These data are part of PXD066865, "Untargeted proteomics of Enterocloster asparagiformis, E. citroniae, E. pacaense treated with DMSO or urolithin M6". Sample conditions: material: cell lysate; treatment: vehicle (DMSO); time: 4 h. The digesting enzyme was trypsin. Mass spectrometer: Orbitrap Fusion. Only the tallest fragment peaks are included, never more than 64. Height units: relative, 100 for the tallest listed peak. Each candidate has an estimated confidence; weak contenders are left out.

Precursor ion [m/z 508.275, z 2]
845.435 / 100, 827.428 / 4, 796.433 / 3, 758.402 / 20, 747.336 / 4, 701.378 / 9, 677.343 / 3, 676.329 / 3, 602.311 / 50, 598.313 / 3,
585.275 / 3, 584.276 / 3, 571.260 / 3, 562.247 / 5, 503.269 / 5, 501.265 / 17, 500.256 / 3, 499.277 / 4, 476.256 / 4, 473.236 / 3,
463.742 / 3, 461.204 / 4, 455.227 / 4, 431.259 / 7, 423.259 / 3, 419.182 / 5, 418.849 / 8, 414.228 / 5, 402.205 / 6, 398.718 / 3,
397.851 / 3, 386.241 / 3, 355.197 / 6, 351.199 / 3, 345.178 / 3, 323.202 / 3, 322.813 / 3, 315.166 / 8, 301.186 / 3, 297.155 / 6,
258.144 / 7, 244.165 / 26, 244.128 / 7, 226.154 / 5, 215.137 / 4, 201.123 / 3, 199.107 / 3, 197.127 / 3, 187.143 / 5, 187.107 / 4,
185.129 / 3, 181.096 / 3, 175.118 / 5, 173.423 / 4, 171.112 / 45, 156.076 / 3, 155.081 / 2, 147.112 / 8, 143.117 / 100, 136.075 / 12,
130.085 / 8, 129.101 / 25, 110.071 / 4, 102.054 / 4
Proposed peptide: AVSGVTGAEPK
Conf.: very strong
Modifications: none
Chemical formula: C43H74N12O16
Calculated monoisotopic mass: 1014.5346 Da
Cleavages seen: 7 of 10
Protein: M20/M25/M40 family metallo-hydrolase (WMQ36_16895, A0ABV1D8D8)
Precursor neutral mass: 1014.535 Da
Ions assigned:
147.112 y1
244.165 y2
501.265 y5
602.311 y6
701.378 y7
351.199 y7^2
758.402 y8
845.435 y9
171.112 b2
258.144 b3
315.166 b4
414.228 b5
129.101 y1-18
130.085 y1-17
226.154 y2-18
355.197 y3-18
827.428 y9-18
463.742 y10-18^2
297.155 b4-18
143.117 a2
386.241 a5
187.107 int. VS
201.123 int. VT
244.128 int. VSG
345.178 int. SGVT
102.054 imm(E)